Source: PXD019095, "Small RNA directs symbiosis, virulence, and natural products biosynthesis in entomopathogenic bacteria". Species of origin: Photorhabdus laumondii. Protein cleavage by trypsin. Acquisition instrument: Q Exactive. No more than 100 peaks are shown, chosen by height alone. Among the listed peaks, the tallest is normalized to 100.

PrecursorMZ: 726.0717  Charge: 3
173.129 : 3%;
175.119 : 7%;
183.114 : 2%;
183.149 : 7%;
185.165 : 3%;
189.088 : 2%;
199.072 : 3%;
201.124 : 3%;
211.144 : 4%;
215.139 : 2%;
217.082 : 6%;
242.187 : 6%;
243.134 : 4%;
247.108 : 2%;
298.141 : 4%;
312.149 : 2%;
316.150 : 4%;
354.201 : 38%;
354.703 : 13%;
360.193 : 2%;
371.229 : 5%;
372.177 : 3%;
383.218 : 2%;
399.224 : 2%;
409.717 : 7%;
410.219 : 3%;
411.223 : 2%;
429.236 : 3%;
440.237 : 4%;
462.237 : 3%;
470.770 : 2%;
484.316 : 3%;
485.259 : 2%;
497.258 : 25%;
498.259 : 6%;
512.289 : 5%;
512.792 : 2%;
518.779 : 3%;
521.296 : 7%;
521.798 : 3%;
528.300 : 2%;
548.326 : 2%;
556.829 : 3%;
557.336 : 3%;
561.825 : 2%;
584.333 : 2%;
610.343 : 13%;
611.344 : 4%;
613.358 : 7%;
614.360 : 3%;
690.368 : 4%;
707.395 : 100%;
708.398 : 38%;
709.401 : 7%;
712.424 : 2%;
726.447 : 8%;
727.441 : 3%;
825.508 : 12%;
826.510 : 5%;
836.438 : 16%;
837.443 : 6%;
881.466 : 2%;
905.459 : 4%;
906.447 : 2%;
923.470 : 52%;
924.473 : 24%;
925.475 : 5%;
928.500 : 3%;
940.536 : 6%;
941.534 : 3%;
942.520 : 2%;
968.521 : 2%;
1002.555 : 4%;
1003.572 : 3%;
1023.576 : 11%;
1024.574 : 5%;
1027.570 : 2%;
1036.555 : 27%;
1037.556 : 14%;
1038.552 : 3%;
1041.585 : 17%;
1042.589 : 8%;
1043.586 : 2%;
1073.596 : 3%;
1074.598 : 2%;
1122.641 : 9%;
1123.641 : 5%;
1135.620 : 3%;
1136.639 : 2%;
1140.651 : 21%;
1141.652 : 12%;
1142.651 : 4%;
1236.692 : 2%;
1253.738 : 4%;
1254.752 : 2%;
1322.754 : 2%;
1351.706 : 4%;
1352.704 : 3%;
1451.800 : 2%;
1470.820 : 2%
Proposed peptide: LKELELVDTVISEPLGGAHR
Certainty: 0.99
Backbone bonds with an ion: 16 of 19; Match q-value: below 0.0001; Taxon: Photorhabdus laumondii; Measured neutral mass: 2175.193 Da
Peak labels:
175.119 y1+
383.218 y3+
440.237 y4+
497.258 y5+
610.343 y6+
707.395 y7+
354.201 y7++
836.438 y8+
923.470 y9+
462.237 y9++
1036.555 y10+
518.779 y10++
1135.620 y11+
1351.706 y13+
242.187 b2+
371.229 b3+
484.316 b4+
613.358 b5+
825.508 b7+
940.536 b8+
470.770 b8++
1041.585 b9+
521.296 b9++
1140.651 b10+
1253.738 b11+
690.368 y7-NH3+
409.717 y8-H2O++
905.459 y9-H2O+
906.447 y9-NH3+
1023.576 b9-H2O+
512.289 b9-H2O++
1122.641 b10-H2O+
561.825 b10-H2O++
1322.754 b12-H2O+
1451.800 b13-H2O+
173.129 internal TV-CO
183.114 internal TV-H2O
183.149 internal PL-CO
189.088 internal DT-CO
199.072 internal DT-H2O
201.124 internal TV
211.144 internal PL
215.139 internal EL-CO
217.082 internal DT
243.134 internal EL
298.141 internal VDT-H2O
316.150 internal VDT
372.177 internal ELE
429.236 internal LVDT
485.259 internal ELEL
354.703 y7++ M+1
410.219 y8-H2O++ M+1
498.259 y5+ M+1
512.792 b9-H2O++ M+1
521.798 b9++ M+1
611.344 y6+ M+1
614.360 b5+ M+1
708.398 y7+ M+1
709.401 y7+ M+2
826.510 b7+ M+1
837.443 y8+ M+1
924.473 y9+ M+1
925.475 y9+ M+2
941.534 b8+ M+1
1024.574 b9-H2O+ M+1
1037.556 y10+ M+1
1038.552 y10+ M+2
1042.589 b9+ M+1
1043.586 b9+ M+2
1123.641 b10-H2O+ M+1
1136.639 y11+ M+1
1141.652 b10+ M+1
1142.651 b10+ M+2
1254.752 b11+ M+1
1352.704 y13+ M+1